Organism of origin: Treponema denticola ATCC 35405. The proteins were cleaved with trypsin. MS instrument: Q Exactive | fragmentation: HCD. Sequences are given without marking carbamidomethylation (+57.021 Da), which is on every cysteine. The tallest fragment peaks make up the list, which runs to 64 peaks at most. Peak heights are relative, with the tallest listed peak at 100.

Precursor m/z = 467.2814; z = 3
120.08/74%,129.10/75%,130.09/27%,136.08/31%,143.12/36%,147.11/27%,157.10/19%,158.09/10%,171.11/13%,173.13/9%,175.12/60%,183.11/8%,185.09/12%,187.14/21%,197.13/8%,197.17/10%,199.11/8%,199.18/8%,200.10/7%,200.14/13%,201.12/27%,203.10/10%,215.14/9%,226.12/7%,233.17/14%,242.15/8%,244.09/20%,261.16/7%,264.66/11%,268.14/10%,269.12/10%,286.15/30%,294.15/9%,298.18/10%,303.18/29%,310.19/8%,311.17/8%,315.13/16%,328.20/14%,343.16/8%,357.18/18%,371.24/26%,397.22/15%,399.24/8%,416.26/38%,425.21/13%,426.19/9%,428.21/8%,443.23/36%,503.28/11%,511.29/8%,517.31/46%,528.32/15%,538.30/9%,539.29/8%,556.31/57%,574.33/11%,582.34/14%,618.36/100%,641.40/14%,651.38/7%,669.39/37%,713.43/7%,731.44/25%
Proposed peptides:
1. KAQDILITTIQR, probability 99%
PTMs: none; Chemical formula: C61H110N18O19; Theoretical neutral mass: 1398.8195 Da; Intensity explained: 58%; Source protein: Ribonuclease Y (rny, Q73R54); Protein positions: 178-189; Protein's organism: Treponema denticola; Residues the ladder does not order: K1-A2
Fragment assignments:
618.36 → y5
175.12 → y1
556.31 → b5
517.31 → y4
416.26 → y3
669.39 → b6
443.23 → b4
286.15 → y2-NH3
303.18 → y2
731.44 → y6
187.14 → internal IT-CO
244.09 → internal QD
357.18 → internal QDI
315.13 → internal AQD
528.32 → a5
328.20 → b3
641.40 → a6
425.21 → b4-H2O
200.14 → b2
185.09 → internal TT-H2O
203.10 → internal TT
158.09 → y1-NH3
538.30 → b5-H2O
215.14 → internal IT
310.19 → b3-H2O
197.13 → internal IT-H2O
428.21 → internal AQDI
242.15 → internal IQ
311.17 → b3-NH3
183.11 → b2-NH3
399.24 → y3-NH3
539.29 → b5-NH3
713.43 → y6-H2O
651.38 → b6-H2O
200.10 → internal AQ